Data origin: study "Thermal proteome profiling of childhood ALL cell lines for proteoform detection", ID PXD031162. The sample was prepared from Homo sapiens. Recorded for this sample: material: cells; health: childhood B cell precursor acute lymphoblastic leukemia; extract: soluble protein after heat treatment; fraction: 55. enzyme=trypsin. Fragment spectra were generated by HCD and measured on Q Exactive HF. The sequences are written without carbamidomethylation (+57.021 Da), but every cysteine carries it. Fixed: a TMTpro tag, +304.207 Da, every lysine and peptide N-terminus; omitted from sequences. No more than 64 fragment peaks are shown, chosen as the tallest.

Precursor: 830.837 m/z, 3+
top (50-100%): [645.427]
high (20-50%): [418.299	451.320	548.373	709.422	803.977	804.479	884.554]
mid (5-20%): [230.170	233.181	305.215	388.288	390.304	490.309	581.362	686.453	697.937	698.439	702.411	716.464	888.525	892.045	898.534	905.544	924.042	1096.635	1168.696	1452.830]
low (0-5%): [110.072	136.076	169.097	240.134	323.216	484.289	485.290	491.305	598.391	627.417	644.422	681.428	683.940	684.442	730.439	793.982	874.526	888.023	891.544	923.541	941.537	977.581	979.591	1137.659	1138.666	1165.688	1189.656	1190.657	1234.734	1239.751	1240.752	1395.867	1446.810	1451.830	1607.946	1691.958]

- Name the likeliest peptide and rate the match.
  IYQPVGKPDPAAPPK
Posterior probability: 99%

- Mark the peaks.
  Y immonium 136.076; internal PA 169.097; internal PAA 240.134; whole tag 305.215; y3^2 323.216; a1 390.304; b1 418.299; y1 451.320; y2 548.373; b2 581.362; y3-H2O 627.417; y3 645.427; a3 681.428; internal PVGK 686.453; b7^2 697.937; b7^2 isotope 698.439; internal GKPD 702.411; b3 709.422; y4 716.464; b9^2 803.977; b9^2 isotope 804.479; y6 884.554; b11^2 888.023; b5-NH3 888.525; y12^2 891.544; y12^2 isotope 892.045; internal PVGKPD 898.534; b5 905.544; b12^2 923.541; y8 1096.635